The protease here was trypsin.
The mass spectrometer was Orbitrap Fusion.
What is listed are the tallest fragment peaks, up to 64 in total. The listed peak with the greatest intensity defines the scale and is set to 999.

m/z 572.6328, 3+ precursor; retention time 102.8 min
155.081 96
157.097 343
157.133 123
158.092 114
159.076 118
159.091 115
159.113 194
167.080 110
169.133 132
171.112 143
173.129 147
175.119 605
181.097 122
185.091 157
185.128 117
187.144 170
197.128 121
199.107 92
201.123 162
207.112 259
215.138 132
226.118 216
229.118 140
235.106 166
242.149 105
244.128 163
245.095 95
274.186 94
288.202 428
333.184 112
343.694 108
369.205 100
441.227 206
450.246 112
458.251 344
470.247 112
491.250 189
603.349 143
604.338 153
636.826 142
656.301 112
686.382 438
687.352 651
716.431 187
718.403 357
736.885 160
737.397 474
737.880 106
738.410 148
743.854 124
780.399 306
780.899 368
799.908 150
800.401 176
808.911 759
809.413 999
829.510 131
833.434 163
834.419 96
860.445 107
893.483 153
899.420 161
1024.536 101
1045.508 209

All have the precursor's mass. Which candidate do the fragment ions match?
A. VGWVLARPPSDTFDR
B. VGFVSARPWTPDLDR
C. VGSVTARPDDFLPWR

C fits best. A count of matched b and y ions gives 5 for A, 4 for B and 12 for C.

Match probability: 0.99
Peak identities: y14^2 isotope = 809.413, y14^2 = 808.911, y11^2 = 687.352, y1 = 175.119, y13^2 isotope = 780.899, y5 = 718.403, y3 = 458.251, b2 = 157.097, y13^2 = 780.399, b3-H2O = 226.118, y8 = 1045.508, y3-NH3 = 441.227, y14-NH3^2 = 800.401, b3 = 244.128, y6 = 833.434, y12^2 = 736.885, y14-H2O^2 = 799.908, y10^2 = 636.826, immonium W = 159.091, y1-NH3 = 158.092